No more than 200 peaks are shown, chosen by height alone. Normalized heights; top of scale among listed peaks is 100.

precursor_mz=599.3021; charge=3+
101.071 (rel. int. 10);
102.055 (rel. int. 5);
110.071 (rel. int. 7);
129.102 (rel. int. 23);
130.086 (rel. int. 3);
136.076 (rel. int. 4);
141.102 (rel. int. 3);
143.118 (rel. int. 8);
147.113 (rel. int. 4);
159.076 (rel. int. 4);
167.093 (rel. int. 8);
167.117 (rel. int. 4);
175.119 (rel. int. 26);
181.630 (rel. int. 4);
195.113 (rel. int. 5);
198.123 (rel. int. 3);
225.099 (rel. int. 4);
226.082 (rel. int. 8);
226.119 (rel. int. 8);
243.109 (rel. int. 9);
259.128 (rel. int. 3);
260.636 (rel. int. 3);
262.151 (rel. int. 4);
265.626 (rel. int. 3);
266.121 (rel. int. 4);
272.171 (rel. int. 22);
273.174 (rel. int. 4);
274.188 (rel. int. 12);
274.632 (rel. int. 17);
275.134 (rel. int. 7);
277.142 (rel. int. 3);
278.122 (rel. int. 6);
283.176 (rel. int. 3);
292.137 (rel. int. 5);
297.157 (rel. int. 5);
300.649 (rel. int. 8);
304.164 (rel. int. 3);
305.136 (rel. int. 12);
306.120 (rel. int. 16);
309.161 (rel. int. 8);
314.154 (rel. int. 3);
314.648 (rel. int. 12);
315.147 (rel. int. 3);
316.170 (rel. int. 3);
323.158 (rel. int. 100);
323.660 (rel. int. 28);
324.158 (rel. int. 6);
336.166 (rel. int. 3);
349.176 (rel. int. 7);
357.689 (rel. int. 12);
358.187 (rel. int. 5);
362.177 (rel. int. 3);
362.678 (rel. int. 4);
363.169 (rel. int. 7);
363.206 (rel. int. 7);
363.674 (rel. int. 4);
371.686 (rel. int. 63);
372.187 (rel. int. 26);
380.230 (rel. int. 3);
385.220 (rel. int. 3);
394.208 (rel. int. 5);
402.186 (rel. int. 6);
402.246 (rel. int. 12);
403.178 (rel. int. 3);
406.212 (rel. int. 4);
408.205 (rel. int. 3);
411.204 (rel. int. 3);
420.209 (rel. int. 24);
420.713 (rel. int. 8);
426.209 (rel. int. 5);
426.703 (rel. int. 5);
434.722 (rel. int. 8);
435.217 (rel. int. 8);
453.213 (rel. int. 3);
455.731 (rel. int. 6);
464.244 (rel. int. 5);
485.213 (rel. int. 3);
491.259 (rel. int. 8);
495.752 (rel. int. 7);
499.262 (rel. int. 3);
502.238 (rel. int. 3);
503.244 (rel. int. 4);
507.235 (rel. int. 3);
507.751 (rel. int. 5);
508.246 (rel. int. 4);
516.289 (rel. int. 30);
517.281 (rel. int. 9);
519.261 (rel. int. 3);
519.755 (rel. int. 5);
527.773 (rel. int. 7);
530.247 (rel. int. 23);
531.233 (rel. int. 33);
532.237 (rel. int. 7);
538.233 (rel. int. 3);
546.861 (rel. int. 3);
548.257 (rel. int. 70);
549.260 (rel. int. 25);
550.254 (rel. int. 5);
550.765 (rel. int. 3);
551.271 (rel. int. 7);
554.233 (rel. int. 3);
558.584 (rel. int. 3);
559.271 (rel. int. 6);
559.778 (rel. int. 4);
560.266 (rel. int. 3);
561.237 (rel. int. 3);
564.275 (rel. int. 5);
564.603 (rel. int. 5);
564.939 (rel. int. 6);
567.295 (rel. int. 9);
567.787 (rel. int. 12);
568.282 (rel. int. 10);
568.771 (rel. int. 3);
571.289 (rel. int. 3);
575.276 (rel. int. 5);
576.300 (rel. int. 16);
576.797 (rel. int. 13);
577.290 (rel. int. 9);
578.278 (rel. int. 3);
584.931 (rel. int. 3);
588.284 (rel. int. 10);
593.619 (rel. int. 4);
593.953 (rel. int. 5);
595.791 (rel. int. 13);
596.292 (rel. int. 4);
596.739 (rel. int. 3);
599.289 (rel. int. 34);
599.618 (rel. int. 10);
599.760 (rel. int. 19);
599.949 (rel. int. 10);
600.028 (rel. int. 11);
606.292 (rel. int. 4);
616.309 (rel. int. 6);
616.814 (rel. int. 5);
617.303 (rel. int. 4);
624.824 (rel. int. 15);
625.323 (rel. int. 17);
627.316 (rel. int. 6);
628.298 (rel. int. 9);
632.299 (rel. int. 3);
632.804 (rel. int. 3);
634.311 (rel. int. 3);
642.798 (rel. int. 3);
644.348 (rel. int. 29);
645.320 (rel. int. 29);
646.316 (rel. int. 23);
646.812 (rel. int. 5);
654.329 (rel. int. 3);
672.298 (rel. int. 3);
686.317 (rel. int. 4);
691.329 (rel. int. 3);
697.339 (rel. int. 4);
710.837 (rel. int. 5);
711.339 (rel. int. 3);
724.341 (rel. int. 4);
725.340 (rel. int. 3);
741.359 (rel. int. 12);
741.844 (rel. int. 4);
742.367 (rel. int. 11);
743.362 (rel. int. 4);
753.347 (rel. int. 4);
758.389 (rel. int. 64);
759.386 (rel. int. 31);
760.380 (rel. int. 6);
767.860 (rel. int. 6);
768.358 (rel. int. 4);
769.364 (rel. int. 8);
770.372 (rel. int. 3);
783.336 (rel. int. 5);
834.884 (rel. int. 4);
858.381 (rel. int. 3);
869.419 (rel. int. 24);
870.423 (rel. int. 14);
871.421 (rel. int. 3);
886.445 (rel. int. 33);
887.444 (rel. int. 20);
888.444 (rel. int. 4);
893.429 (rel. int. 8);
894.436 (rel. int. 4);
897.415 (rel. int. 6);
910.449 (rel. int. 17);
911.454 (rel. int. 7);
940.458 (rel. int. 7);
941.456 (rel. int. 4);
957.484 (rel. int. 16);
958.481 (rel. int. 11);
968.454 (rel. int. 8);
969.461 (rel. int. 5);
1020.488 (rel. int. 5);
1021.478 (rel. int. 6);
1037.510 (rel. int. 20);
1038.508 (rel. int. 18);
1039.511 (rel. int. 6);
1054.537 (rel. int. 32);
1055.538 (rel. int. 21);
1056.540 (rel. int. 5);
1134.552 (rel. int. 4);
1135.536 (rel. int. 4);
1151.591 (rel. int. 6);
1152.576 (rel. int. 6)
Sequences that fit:
1. QH(+57.02)PQPPPAQNQNQVR - toss-up
2. (+57.02)-QHPQPPPAQNQNQVR - long shot
Explained peaks, taking the likeliest candidate:
mz,ion
101.07,a1
110.07,immonium H
167.12,int PP-CO
175.12,y1
195.11,int PP
198.12,int PQ-CO
226.12,int PQ
243.11,int QN
265.63,b4-H2O 2+
266.12,b4-NH3 2+
274.19,y2
274.63,b4 2+
275.13,b4 2+ isotope
297.16,int PAQ
305.14,b2-H2O
306.12,b2-NH3
314.15,b5-H2O 2+
314.65,b5-NH3 2+
315.15,b5-NH3 2+ isotope
323.16,b5 2+
323.66,b5 2+ isotope
362.68,b6-H2O 2+
363.17,b6-NH3 2+
363.21,int PPPA
363.67,b6-NH3 2+ isotope
371.69,b6 2+
372.19,b6 2+ isotope
385.22,y3-NH3
394.21,int PPAQ
402.19,b3-H2O
402.25,y3
411.20,b7-H2O 2+
420.21,b7 2+
420.71,b7 2+ isotope
435.22,y7-NH3 2+
455.73,b8 2+
485.21,int QNQN
491.26,int PPPAQ
499.26,y4-NH3
516.29,y4
519.26,y9-NH3 2+
519.76,b9 2+
527.77,y9 2+
530.25,b4-H2O
531.23,b4-NH3
532.24,b4-NH3 isotope
548.26,b4
549.26,b4 isotope
567.79,y10-NH3 2+
576.30,y10 2+
576.80,y10 2+ isotope
616.31,y11-NH3 2+
616.81,y11-NH3 2+ isotope
624.82,y11 2+
625.32,y11 2+ isotope
627.32,y5-NH3
632.30,b11-NH3 2+
632.80,b11-NH3 2+ isotope
644.35,y5
741.36,y6-NH3
742.37,y6-NH3 isotope
753.35,b13-NH3 2+
758.39,y6
759.39,y6 isotope
869.42,y7-NH3
870.42,y7-NH3 isotope
871.42,y7-NH3 2nd isotope
886.45,y7
887.44,y7 isotope
888.44,y7 2nd isotope
893.43,b8-NH3
894.44,b8-NH3 isotope
910.45,b8
911.45,b8 isotope
940.46,y8-NH3
941.46,y8-NH3 isotope
957.48,y8
958.48,y8 isotope
1021.48,b9-NH3
1037.51,y9-NH3
1038.51,y9-NH3 isotope
1039.51,y9-NH3 2nd isotope
1054.54,y9
1055.54,y9 isotope
1056.54,y9 2nd isotope
1134.55,b10-H2O
1135.54,b10-NH3
1151.59,y10

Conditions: Biological source: Mus musculus. Proteins were proteolysed with trypsin. Instrument used: Orbitrap Eclipse. Fragmentation used: HCD.